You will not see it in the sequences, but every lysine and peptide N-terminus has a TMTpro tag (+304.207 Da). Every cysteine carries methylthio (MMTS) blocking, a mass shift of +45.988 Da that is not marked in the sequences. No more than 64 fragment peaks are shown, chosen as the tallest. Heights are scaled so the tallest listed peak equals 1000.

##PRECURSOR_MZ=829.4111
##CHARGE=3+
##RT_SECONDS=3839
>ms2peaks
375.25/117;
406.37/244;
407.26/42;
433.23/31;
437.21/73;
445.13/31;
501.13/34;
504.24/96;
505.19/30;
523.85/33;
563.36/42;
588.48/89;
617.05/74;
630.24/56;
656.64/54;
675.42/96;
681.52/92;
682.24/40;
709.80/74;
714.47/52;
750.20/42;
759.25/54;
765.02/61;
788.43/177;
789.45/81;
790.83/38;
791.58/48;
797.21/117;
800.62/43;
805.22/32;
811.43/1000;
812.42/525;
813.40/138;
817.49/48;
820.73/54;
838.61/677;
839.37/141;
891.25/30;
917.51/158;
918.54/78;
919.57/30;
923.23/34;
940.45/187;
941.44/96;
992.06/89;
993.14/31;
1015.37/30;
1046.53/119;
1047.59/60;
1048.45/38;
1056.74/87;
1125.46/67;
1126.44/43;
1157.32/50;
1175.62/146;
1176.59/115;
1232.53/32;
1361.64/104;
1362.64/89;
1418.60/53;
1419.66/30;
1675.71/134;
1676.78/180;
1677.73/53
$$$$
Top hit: QELLEEEGEGQEPPLEAER (prob. 99%)
PTMs: only the fixed ones; Formula: C99[13C]7H169N25[15N]2O41; Monoisotopic mass: 2485.2145 Da; Precursor mass error: -1.2 ppm; Bond coverage: 14 of 18; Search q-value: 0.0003; Observed mass: 2485.211 Da; Order not shown by the fragments: E2-L3, P14-L15, A17-R19
Peak labels: 375.25 (y3), 406.37 (y7++), 433.23 (b1), 504.24 (y4), 505.19 (y4 iso1), 563.36 (y10++), 588.48 (b7++), 675.42 (b3), 681.52 (b9++), 709.80 (b10++), 714.47 (y6), 765.02 (b11-H2O++), 788.43 (b4), 789.45 (b4 iso1), 811.43 (y7), 812.42 (y7 iso1), 838.61 (b12++), 917.51 (b5), 918.54 (b5 iso1), 940.45 (y8), 941.44 (y8 iso1), 992.06 (b15++), 1046.53 (b6), 1056.74 (b16++), 1125.46 (y10), 1126.44 (y10 iso1), 1175.62 (b7), 1176.59 (b7 iso1), 1232.53 (b8), 1361.64 (b9), 1362.64 (b9 iso1), 1418.60 (b10), 1419.66 (b10 iso1), 1675.71 (b12)

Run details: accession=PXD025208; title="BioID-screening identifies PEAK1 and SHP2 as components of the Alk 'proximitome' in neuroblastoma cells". Species sampled: Homo sapiens. Experimental condition: strain: neuroblastoma cell line expressing inducible ALK-BirA*; material: cells; extract: streptavidin pull-down of biotinylated proteins. The enzyme used for digestion was trypsin. Instrument used: Orbitrap Fusion Lumos. Fragmentation used: CID. MS2 resolution: low (0.5 m/z tolerance).